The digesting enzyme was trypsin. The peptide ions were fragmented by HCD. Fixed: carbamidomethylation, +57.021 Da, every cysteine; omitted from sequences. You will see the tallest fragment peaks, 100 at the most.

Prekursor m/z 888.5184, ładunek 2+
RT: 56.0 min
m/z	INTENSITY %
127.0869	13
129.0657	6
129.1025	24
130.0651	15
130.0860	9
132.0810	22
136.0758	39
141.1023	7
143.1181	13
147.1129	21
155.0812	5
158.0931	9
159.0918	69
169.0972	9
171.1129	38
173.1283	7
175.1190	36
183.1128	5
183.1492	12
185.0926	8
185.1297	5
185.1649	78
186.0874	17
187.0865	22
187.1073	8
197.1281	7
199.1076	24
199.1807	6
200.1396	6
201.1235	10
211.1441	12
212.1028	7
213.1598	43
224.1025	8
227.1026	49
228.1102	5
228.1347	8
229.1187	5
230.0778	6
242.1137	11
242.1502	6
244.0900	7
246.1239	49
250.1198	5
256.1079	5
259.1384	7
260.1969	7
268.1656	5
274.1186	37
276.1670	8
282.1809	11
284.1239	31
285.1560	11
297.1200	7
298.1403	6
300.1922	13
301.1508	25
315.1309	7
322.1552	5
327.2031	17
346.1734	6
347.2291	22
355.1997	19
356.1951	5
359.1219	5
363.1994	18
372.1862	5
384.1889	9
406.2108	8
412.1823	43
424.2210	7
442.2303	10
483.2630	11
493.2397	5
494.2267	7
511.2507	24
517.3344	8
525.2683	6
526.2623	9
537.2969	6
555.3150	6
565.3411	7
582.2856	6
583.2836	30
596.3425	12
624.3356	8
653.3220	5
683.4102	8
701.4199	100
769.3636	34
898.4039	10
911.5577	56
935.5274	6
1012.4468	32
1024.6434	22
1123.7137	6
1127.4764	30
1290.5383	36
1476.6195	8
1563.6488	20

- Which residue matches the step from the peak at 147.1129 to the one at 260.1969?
  The gap amounts to 113.0840; the matching residue is leucine or isoleucine (L/I) at residue mass 113.0841.

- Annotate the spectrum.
  y(1)-H2O 129.1025
y(1)-NH3 130.0860
a(2) 143.1181
y(1) 147.1129
b(2) 171.1129
b(3) 242.1502
y(2) 260.1969
y(3) 347.2291
y(5) 517.3344
b(6) 525.2683
b(7) 653.3220
y(7)-H2O 683.4102
y(7) 701.4199
y(9) 911.5577
y(10) 1024.6434
y(11) 1123.7137

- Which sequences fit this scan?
  #1 VAAPEGQVLPIPSGISLK - 0.99

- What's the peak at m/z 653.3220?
  Peak at m/z 653.3220, assigned b(7): the first 7 residues (VAAPEGQ), charge 1+.

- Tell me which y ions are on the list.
  y1, y2, y3, y5, y7, y9, y10 and y11.

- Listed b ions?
  b2, b3, b6 and b7.